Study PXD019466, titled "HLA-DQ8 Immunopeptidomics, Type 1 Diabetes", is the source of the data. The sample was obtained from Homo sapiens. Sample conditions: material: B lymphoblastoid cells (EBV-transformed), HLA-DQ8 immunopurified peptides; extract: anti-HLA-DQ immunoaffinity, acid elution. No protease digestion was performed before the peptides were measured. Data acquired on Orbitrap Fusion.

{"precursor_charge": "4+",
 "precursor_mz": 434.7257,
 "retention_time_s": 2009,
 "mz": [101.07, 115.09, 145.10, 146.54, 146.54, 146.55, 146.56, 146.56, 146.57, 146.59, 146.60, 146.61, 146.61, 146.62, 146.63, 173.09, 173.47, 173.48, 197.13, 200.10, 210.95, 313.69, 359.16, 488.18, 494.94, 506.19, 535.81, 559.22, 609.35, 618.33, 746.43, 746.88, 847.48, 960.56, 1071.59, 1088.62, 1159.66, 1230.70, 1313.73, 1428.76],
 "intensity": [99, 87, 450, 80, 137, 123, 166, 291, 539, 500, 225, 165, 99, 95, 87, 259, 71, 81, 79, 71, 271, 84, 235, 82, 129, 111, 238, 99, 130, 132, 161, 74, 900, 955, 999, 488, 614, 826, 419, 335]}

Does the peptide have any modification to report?
Yes, report oxidation on M5.

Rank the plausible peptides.
* TAADM(ox)AAQITKRKWE (high)

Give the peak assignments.
- 1071.59: y8-NH3
- 960.56: y7
- 847.48: y6
- 1230.70: y10
- 1159.66: y9
- 1088.62: y8
- 145.10: a2
- 1313.73: y11-CH4SO
- 1428.76: y12-CH4SO
- 173.09: b2
- 535.81: y8-H2O++
- 359.16: b4
- 746.43: y5
- 618.33: y4
- 506.19: b5
- 101.07: imm Q
- 559.22: b6-H2O
- 488.18: b5-H2O
- 746.88: y12++
- 200.10: internal AQ

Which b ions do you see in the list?
b2, b4 and b5.

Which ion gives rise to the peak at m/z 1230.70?
The peak at m/z 1230.70 comes from y10, that is, the last 10 residues (AAQITKRKWE), charge 1+.

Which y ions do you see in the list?
y4, y5, y6, y7, y8, y9, y10 and y12.